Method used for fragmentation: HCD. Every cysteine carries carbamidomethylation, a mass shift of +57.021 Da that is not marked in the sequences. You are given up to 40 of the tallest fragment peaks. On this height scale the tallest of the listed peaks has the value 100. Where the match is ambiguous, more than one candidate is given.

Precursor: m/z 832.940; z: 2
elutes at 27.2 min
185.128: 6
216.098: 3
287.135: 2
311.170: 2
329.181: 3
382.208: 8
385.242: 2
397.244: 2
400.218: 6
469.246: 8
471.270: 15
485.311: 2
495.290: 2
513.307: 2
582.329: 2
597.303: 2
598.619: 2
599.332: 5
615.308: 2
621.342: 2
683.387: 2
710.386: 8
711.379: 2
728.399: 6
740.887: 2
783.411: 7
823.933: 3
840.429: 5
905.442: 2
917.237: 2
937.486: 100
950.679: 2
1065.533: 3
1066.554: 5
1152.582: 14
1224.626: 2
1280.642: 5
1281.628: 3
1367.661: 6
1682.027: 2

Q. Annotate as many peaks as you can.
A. [(471.27, "y4"), (599.33, "y6 +GA"), (783.41, "y8 +PS"), (840.43, "y9 +G"), (937.49, "y10 +P"), (469.25, "y10^2"), (1065.53, "y11 +Q"), (1152.58, "y12 +S"), (1280.64, "y14 +GA"), (1367.66, "y15 +S"), (740.89, "y16^2 +L"), (185.13, "b2 +LA"), (385.24, "b4 +LS"), (513.31, "b6 +GA"), (728.40, "b8 +SQ"), (1066.55, "b12"), (495.29, "b6-H2O"), (582.33, "b7-H2O"), (710.39, "b8-H2O"), (711.38, "b8-NH3"), (485.31, "a6"), (823.93, "parent-H2O^2"), (216.10, "int. SQ"), (287.14, "int. ASQ"), (329.18, "int. ALSG")]

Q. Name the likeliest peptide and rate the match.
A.
  LALSGASQPGPSGAPAQR (near certain, 99%)

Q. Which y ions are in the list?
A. y4, y6, y8, y9, y10, y11, y12, y14, y15 and y16.

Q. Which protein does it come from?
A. Reticulophagy regulator 3 (RETREG3, Q86VR2), residues 408 to 425.